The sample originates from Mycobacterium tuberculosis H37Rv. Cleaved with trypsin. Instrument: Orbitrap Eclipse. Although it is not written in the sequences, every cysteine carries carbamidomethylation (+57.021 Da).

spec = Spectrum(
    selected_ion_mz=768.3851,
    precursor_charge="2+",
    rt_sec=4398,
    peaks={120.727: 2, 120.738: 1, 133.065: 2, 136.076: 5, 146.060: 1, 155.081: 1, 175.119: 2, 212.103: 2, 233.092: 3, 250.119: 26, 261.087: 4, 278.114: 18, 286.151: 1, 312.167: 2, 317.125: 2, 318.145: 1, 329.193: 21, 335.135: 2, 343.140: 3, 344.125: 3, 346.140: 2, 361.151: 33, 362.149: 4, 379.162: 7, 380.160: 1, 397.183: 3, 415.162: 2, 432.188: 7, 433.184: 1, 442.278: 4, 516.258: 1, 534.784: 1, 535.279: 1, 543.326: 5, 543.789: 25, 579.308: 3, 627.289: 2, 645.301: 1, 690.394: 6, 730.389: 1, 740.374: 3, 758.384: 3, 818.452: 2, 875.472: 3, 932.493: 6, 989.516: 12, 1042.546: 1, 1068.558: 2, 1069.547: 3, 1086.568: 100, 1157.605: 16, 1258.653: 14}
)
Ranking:
  NYTAPGGGQFTLPGR | 99%
Formula: C68H102N20O21
Explained intensity: 89%
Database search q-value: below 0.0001
From protein: Malate synthase G (glcB, P9WK17)
Location: 319-333
Marked peaks: immonium Y 136.076 | int. PG 155.081 | y1 175.119 | int. PGG 212.103 | a2 250.119 | b2-NH3 261.087 | b2 278.114 | y3-NH3 312.167 | y3 329.193 | b3-H2O 361.151 | b3 379.162 | int. PGGGQ 397.183 | b4-H2O 432.188 | y4 442.278 | y11-H2O++ 534.784 | y11-NH3++ 535.279 | y5 543.326 | y11++ 543.789 | y12++ 579.308 | y6 690.394 | y7 818.452 | y8 875.472 | y9 932.493 | y10 989.516 | y11-H2O 1068.558 | y11-NH3 1069.547 | y11 1086.568 | y12 1157.605 | y13 1258.653